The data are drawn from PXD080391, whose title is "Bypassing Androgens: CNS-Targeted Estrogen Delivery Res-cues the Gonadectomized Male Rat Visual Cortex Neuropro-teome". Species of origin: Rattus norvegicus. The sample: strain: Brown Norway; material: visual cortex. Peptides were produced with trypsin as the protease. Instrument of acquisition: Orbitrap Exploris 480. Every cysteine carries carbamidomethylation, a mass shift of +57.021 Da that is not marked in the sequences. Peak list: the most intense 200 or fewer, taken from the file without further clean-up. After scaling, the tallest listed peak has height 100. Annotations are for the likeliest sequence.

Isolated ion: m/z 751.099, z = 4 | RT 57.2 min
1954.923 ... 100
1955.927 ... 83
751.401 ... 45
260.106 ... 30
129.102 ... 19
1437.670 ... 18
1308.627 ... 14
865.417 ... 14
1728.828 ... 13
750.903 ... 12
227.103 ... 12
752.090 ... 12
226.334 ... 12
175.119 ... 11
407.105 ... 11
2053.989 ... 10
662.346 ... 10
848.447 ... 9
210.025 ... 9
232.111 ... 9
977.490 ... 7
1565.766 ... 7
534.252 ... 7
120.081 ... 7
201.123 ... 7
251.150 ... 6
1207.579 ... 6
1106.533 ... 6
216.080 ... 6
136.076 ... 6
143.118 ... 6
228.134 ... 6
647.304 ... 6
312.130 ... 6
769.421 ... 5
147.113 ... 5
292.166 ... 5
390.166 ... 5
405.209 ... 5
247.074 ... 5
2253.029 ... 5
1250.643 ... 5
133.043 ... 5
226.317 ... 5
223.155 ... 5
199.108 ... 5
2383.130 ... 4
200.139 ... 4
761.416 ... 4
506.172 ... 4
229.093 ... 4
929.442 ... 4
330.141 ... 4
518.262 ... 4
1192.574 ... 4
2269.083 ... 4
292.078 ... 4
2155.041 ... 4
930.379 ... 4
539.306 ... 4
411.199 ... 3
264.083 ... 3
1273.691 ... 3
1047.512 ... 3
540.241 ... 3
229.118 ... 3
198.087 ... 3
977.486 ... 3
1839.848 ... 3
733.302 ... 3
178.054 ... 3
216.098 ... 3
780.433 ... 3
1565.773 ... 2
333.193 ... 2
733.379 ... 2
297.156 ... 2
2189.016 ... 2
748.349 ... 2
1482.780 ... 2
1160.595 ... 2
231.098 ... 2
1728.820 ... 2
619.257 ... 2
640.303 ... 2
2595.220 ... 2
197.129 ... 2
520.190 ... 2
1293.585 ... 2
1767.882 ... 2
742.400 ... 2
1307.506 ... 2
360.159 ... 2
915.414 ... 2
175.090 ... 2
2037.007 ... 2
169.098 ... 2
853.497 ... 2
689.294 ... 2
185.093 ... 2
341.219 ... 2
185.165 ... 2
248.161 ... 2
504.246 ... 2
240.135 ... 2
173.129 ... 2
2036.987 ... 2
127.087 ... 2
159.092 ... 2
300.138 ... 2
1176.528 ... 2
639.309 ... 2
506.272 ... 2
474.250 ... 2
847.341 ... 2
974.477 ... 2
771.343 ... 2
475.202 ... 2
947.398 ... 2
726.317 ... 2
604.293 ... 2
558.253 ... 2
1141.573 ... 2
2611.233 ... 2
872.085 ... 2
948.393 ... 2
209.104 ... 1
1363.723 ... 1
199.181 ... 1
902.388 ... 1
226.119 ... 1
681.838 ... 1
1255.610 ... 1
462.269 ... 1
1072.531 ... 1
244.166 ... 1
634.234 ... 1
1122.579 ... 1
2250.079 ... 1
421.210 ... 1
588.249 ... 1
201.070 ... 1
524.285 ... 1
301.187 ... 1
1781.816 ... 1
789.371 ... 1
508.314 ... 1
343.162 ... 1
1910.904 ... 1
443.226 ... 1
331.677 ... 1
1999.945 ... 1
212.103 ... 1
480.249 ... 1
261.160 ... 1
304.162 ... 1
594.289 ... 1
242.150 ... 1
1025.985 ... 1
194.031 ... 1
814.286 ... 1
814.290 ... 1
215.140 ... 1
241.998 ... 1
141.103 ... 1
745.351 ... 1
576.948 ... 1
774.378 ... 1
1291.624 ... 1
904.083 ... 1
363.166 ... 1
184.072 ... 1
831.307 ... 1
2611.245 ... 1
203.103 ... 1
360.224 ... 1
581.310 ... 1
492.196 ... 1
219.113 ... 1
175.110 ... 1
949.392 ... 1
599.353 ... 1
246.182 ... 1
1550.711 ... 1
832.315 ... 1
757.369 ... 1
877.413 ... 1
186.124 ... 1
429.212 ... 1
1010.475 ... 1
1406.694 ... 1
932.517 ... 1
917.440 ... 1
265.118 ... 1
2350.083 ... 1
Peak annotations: {"175.119": "y1 +R", "304.162": "y2 +E", "405.209": "y3 +T", "534.252": "y4 +E", "662.346": "y5 +K", "331.677": "y5 2+", "761.416": "y6 +V", "848.447": "y7 +S", "977.490": "y8 +E", "1106.533": "y9 +E", "1207.579": "y10 +T", "604.293": "y10 2+", "1308.627": "y11 +T", "1437.670": "y12 +E", "1565.766": "y13 +K", "1728.828": "y14 +Y", "576.948": "y14 3+", "929.442": "y15 2+ +E", "1954.923": "y16 +P", "2053.989": "y17 +V", "2155.041": "y18 +T", "2269.083": "y19 +N", "2383.130": "y20 +N", "2611.233": "y22 +DL", "260.106": "b2 +VC", "506.172": "b4 +MD", "619.257": "b5 +L", "733.302": "b6 +N", "847.341": "b7 +N", "774.378": "y13-H2O 2+", "1839.848": "y15-H2O", "930.379": "b8-H2O", "232.111": "a2", "173.129": "internal TV-CO", "175.110": "internal TT-CO", "185.093": "internal TT-H2O", "197.129": "internal VP", "198.087": "internal NT-H2O", "199.108": "internal PE-CO", "200.139": "internal LN-CO", "201.123": "internal TV", "203.103": "internal TT", "216.098": "internal NT", "227.103": "internal PE", "228.134": "internal LN", "229.093": "internal NN", "229.118": "internal DL", "231.098": "internal ET", "247.074": "internal MD", "264.083": "internal CM-CO", "292.078": "internal CM", "292.166": "internal YK", "312.130": "internal NNT-H2O", "330.141": "internal NNT", "343.162": "internal DLN", "360.159": "internal MDL", "390.166": "internal PEY", "407.105": "internal CMD", "421.210": "internal EYK", "429.212": "internal NNTV", "443.226": "internal LNNT", "518.262": "internal PEYK", "520.190": "internal CMDL", "647.304": "internal PEYKE", "748.349": "internal PEYKET", "133.043": "immonium C(cam)", "136.076": "immonium Y", "1955.927": "y16 isotope"}
Leading candidate: VCMDLNNTVPEYKETTEESVKETER
Chance of being right: 0.99
Formula: C124H201N33O49S2; Monoisotopic mass: 3000.3692 Da; Explained intensity: 59%; Bond coverage: 23 of 24; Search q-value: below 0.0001; Source protein: Guanine deaminase (Gda, Q9WTT6); Protein's organism: Rattus norvegicus; Stretches of unproven order: V1-C2